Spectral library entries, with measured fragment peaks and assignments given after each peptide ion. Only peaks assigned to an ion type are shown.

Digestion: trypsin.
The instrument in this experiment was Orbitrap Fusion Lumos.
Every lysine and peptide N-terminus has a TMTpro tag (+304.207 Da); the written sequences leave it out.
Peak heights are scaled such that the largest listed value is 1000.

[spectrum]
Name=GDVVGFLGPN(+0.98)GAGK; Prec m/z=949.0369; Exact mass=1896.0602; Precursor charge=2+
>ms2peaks
[305.214, 596] intact tag
[451.320, 1000] y(1)
[477.261, 597] b(2)
[508.339, 229] y(2)
[576.331, 442] b(3)
[636.398, 978] y(4)
[675.398, 603] b(4)
[732.423, 478] b(5)
[751.427, 272] y(5)
[848.480, 320] y(6)
[879.491, 643] b(6)
[905.491, 318] y(7)
[940.533, 367] precursor-NH3^2+
[1018.579, 243] y(8)
[1049.591, 234] b(8)
[1222.670, 243] y(10)
[1233.669, 587] a(10)
[1261.678, 308] b(10)
Chance of being right: 0.98